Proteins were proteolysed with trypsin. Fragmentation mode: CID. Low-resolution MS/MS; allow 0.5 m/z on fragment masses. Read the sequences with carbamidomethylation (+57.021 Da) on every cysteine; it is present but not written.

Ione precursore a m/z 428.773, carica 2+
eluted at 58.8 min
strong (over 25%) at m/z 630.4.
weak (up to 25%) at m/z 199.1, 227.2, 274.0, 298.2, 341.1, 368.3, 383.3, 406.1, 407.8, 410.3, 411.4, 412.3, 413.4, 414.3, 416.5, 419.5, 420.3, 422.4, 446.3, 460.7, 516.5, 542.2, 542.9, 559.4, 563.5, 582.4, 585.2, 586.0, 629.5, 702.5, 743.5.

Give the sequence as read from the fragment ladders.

The precursor ion (m/z 428.773, charge 2+) has a neutral mass of 855.531 Da.

y ladder as read from the C-terminus, with water plus a proton (19.018) as the base:
y ion 446.3: +427.3 = a gap that this step does not resolve
y ion 559.4: +113.1 = L/I
y ion 630.4: +71.0 = A
y ion 743.5: +113.1 = L/I
Remaining mass between the last y ion and MH+: 113.0 = L/I

b-ion series, N-terminus onward, starting at 1.007 (a proton):
b2 227.2: +226.2 = a gap (could be E + P, or L/I + L/I, in either order)
b3 298.2: +71.0 = A
b4 411.4: +113.2 = L/I
b6 702.5: +291.1 = a gap (could be C(+57.02) + M, or K/Q + Y, in either order)
Subtract the last b ion from the whole peptide (MH+, less water): 136.0 = a gap that this step does not resolve

Together the steps give LLAL<291.1><136.0>, with each open stretch written as its mass. Any L could be I.

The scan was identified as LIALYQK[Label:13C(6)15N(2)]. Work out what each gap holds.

YQ weighs 291.122, for the gap of 291.1.
K[Label:13C(6)15N(2)] weighs 136.109, for the gap of 136.0.
Total: 855.531 Da calculated, 855.531 Da from the precursor.

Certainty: 0.99
Annotation: {"446.3": "y3", "559.4": "y4", "630.4": "y5", "743.5": "y6", "227.2": "b2", "298.2": "b3", "411.4": "b4", "702.5": "b6", "199.1": "a2"}